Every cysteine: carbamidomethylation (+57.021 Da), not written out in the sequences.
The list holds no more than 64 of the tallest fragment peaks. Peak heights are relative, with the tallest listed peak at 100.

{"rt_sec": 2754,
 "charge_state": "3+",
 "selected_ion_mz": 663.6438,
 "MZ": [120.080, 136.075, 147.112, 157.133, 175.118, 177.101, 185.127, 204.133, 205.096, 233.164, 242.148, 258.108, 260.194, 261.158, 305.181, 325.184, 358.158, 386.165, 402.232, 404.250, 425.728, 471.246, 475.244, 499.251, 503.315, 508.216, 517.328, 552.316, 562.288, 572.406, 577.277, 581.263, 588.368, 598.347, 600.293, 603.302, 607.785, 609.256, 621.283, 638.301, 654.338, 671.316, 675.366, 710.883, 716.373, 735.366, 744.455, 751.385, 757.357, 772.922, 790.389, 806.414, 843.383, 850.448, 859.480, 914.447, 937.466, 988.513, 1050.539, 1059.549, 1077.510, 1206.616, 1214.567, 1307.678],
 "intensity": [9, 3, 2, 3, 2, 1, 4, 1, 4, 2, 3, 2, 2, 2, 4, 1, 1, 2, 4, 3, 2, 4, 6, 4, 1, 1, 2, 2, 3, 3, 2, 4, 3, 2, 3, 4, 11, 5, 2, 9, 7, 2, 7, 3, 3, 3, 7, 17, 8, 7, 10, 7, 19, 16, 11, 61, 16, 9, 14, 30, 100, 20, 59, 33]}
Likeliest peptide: FGVGDGELHYYLYNWR (prob. 99%)
Molecular formula: C95H125N23O25 | Monoisotopic mass: 1987.9217 Da | Precursor mass error: -6.1 ppm | Intensity explained: 51% | Backbone bonds with an ion: 9 of 15 | Neutral mass: 1987.910 Da
Fragment assignments:
y1: 175.12
y4: 638.30
y5: 751.39
y6: 914.45
y7: 1077.51
y8: 1214.57
y8 2+: 607.79
y11 2+: 757.36
y13 2+: 843.38
b2: 205.10
a2: 177.10
LHYY internal: 577.28
imm. F: 120.08
imm. Y: 136.08
Another precursor seems to contribute: IALFLTEEEKNIAIVTGK (3+), giving y1 147.11, b2 185.13, y2 204.13, y3 305.18, y4 404.25, y5 517.33, y6 588.37

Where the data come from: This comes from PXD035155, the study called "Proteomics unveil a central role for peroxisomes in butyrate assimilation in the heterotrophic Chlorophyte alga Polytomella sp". organism=Polytomella sp. SAG 198.80. Experimental condition: strain: SAG 198.80; material: cells; medium: HAP medium with acetate (1 gC/L); time: exponential growth phase. Digestion was done with trypsin. Spectra from Q Exactive HF.